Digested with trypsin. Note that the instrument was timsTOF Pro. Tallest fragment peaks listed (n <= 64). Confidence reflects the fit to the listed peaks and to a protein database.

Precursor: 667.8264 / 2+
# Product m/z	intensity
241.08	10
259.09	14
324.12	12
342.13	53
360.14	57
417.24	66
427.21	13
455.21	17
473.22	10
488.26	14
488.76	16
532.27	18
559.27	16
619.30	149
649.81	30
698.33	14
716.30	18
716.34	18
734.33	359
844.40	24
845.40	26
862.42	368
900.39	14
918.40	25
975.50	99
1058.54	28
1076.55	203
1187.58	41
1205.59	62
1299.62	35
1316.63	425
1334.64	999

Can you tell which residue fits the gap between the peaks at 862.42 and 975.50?
Subtraction gives 113.08, which matches the residue mass of leucine or isoleucine (L/I) (113.08).

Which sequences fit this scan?
EETLKDSDLER, probability 99%

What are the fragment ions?
b2-H2O 241.08; b2 259.09; b3-H2O 342.13; b3 360.14; y3 417.24; b4-H2O 455.21; b4 473.22; y8²⁺ 488.26; y8²⁺+i 488.76; y4 532.27; y5 619.30; b6-H2O 698.33; b6 716.34; y6 734.33; y7-NH3 845.40; y7 862.42; b8-H2O 900.39; b8 918.40; y8 975.50; y9-H2O 1058.54; y9 1076.55; y10-H2O 1187.58; y10 1205.59; prec 1334.64

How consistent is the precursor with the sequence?
Since the calculated m/z is 667.8253, the error works out to +1.6 ppm.